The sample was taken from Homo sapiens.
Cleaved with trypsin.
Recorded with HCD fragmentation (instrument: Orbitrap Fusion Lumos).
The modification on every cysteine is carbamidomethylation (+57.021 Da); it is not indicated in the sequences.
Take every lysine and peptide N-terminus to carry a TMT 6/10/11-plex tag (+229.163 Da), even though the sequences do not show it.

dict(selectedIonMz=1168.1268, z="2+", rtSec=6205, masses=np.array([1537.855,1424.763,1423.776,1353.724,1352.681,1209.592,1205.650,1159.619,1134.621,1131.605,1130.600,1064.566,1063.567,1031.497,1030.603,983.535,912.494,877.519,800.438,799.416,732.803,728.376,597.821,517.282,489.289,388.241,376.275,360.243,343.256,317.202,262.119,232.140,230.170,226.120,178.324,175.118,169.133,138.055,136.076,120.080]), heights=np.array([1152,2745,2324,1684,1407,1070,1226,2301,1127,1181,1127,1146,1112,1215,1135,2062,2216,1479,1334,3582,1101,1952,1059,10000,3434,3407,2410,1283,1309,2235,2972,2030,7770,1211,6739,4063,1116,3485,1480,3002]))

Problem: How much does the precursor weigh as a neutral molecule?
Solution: 2334.239 Da; that is (m/z − 1.00728) times 2.

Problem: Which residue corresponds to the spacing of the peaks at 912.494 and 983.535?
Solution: The residue matching the gap of 71.041 is alanine (A), residue mass 71.037.

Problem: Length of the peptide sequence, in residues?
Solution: 20 residues in total.

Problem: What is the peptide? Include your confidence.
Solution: SAEPNALAFAAGETFLVLER [very high]

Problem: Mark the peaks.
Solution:
y1	175.118
y7	877.519
y9	1063.567
y10	1134.621
y11	1205.650
y13	1423.776
b1	317.202
b2	388.241
b3	517.282
b5	728.376
b6	799.416
b7	912.494
b8	983.535
b9	1130.600
a2	360.243
a3	489.289
parent-NH3²⁺	1159.619
Imm-F	120.080
intact tag	230.170
y9 isotope	1064.566
b9 isotope	1131.605

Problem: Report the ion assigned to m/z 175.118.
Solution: The identity of the m/z 175.118 peak is y1: the last residue (R), charge 1+.

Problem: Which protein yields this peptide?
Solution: NCK-interacting protein with SH3 domain (NCKIPSD, Q9NZQ3), residues 10 to 29.

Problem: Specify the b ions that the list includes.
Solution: b1, b2, b3, b5, b6, b7, b8 and b9.